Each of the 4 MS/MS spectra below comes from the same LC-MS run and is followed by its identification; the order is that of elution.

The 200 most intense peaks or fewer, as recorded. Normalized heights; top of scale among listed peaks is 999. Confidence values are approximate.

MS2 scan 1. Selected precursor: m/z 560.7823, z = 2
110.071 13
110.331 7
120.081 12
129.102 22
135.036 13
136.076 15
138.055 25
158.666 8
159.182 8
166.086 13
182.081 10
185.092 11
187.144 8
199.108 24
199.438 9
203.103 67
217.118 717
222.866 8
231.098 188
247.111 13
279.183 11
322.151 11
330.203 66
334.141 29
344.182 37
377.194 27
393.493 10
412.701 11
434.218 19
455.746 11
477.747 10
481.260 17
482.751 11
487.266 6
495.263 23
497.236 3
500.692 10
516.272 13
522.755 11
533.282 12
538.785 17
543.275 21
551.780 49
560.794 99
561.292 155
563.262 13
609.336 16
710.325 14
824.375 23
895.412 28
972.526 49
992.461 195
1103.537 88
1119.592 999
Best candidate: KPANFEQRM (prob. 0.90)
Modifications: none | Chemical formula: C48H77N15O14S | Bonds covered: 6 of 8 | Protein match: Utrophin (UTRN, P46939) | Location: 1436-1444 | Observed mass: 1119.550 Da | Order not shown by the fragments: Q7-M9
Fragment ions: 120.081 is imm(F); 279.183 is b3-H2O; 344.182 is b6^2+; 434.218 is y3; 477.747 is b8-NH3^2+; 551.780 is precursor-H2O^2+; 563.262 is y4; 710.325 is y5; 824.375 is y6; 895.412 is y7; 992.461 is y8

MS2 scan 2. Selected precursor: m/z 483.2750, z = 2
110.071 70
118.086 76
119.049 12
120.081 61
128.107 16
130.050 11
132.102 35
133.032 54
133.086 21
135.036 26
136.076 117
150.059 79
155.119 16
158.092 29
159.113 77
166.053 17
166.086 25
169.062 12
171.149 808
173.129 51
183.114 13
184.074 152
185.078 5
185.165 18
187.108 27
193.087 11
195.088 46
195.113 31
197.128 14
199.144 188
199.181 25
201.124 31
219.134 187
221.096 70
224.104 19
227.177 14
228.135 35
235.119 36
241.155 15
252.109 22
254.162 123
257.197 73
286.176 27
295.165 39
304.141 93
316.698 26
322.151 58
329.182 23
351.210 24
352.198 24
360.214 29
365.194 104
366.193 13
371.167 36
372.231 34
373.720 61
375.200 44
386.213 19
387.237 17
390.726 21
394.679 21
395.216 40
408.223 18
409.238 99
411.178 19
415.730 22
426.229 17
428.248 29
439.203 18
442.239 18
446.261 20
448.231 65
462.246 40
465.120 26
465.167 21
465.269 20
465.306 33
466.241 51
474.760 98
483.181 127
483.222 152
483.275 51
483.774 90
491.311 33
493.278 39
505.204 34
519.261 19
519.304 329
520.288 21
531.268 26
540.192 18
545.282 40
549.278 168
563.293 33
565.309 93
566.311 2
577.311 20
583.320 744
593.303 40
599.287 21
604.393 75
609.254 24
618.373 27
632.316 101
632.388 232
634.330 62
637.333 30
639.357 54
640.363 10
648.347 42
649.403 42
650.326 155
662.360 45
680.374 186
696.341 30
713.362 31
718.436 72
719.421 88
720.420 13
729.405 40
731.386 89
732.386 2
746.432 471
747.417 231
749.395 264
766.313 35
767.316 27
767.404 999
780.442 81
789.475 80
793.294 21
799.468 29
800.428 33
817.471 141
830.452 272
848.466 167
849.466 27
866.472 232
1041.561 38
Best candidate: VVSPHGGLTV (prob. 0.99)
Modifications: none | Chemical formula: C43H72N12O13 | Bonds covered: 9 of 9 | Protein match: Motile sperm domain-containing protein 2 (MOSPD2, Q8NHP6) | Location: 390-399 | Observed mass: 964.535 Da | Order not shown by the fragments: none
Fragment ions: 110.071 is imm(H); 118.086 is y1; 159.113 is VS-CO internal; 171.149 is a2; 187.108 is VS internal; 195.088 is HG internal; 199.144 is b2; 201.124 is y2-H2O; 219.134 is y2; 228.135 is GGL internal; 235.119 is PH internal; 252.109 is HGG internal; 286.176 is b3; 304.141 is SPH-H2O internal; 322.151 is SPH internal; 329.182 is GGLT internal; 365.194 is HGGL internal; 366.193 is HGGL internal isotope; 375.200 is y8-H2O^2+; 415.730 is b9-H2O^2+; 428.248 is y5-H2O; 446.261 is y5; 462.246 is PHGGL internal; 474.760 is precursor-NH3^2+; 483.275 is precursor^2+; 520.288 is b5; 563.293 is PHGGLT internal; 565.309 is y6-H2O; 566.311 is y6-H2O isotope; 577.311 is b6; 583.320 is y6; 634.330 is b7; 662.360 is y7-H2O; 680.374 is y7; 719.421 is a8; 720.420 is a8 isotope; 729.405 is b8-H2O; 747.417 is b8; 749.395 is y8-H2O; 767.404 is y8; 830.452 is b9-H2O; 848.466 is b9; 849.466 is b9 isotope; 866.472 is y9

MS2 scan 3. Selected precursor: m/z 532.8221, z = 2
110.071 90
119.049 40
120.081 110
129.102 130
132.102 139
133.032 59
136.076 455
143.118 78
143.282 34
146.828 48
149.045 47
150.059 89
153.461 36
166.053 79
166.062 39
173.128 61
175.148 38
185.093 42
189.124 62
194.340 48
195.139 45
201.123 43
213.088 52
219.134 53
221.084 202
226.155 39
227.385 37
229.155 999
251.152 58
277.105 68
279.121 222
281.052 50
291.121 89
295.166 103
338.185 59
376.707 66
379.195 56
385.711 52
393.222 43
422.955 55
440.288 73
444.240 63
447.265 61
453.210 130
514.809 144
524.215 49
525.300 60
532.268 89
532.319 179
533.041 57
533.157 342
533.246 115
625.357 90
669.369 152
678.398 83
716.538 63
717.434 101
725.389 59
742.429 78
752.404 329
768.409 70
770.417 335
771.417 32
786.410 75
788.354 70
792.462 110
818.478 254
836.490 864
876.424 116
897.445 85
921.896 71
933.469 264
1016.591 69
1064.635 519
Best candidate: KPLTPPTTPL (prob. 0.90)
Modifications: none | Chemical formula: C50H85N11O14 | Bonds covered: 4 of 9 | Protein match: ETS translocation variant 5 (ETV5, P41161) | Location: 132-141 | Observed mass: 1063.630 Da | Order not shown by the fragments: K1-P2, L3-T4, P5-T8
Fragment ions: 132.102 is y1; 226.155 is b2; 229.155 is y2; 440.288 is b4; 625.357 is y6; 717.434 is b7-H2O; 818.478 is b8-H2O; 836.490 is b8; 1064.635 is precursor

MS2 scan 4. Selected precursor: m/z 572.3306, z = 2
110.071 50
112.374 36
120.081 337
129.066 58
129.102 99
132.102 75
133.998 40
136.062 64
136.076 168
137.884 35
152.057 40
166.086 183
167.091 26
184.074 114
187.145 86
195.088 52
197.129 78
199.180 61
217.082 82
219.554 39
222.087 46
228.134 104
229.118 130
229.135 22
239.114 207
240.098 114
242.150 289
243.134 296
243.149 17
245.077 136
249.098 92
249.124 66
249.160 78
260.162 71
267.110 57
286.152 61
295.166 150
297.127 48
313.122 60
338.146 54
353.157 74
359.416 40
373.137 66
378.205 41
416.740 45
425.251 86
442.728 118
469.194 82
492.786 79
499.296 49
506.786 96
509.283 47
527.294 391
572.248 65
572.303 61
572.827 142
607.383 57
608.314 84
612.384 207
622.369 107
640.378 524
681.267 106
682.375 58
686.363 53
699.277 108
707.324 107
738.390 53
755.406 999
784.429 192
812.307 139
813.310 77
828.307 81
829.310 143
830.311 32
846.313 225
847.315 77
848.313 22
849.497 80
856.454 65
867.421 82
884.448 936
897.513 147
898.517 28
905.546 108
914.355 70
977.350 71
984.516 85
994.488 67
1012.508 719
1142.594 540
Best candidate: THNALAKIYI (prob. 0.90)
Modifications: none | Chemical formula: C53H86N14O14 | Bonds covered: 6 of 9 | Observed mass: 1142.647 Da | Order not shown by the fragments: T1-H2, A4-L5, K7-I8
Fragment ions: 110.071 is imm(H); 132.102 is y1; 136.076 is imm(Y); 239.114 is b2; 295.166 is y2; 353.157 is b3; 416.740 is b8-NH3^2+; 425.251 is b8^2+; 506.786 is b9^2+; 607.383 is y5; 608.314 is b6; 849.497 is b8; 905.546 is y8
Probable co-eluting peptide: ERLQIDEQL [z=2] - 260.162 is y2; 286.152 is b2; 527.294 is b4; 640.378 is b5; 755.406 is b6; 884.448 is b7; 1012.508 is b8

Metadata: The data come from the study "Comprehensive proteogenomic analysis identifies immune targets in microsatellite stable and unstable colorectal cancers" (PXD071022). This one is from Homo sapiens. No protease was added before measurement. Run on Orbitrap Ascend.